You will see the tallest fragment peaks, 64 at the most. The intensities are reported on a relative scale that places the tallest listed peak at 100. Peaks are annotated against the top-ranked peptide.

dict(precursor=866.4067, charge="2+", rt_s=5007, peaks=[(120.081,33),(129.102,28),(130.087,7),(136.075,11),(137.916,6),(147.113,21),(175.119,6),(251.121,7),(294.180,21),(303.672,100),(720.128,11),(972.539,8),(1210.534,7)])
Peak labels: 147.113 y1, 294.180 y2, 972.539 y8, 129.102 y1-18, 130.087 y1-17, 251.121 a2, 120.081 F immonium, 136.075 Y immonium
Interpretation: MFDDNHLTYTSLFK [0.60]
Observed mass: 1730.799 Da

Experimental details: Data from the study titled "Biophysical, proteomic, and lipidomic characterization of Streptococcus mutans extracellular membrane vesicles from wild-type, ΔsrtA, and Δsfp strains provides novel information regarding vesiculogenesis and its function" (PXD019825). Sample source (organism): Streptococcus mutans serotype C. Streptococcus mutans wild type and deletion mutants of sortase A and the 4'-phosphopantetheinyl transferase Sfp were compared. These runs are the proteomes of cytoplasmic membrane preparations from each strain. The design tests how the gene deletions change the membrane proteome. Sample conditions: material: cytoplasmic membrane; medium: Terleckyj defined medium; genotype: wild type. The digestion used trypsin. Analysis was carried out on Q Exactive HF.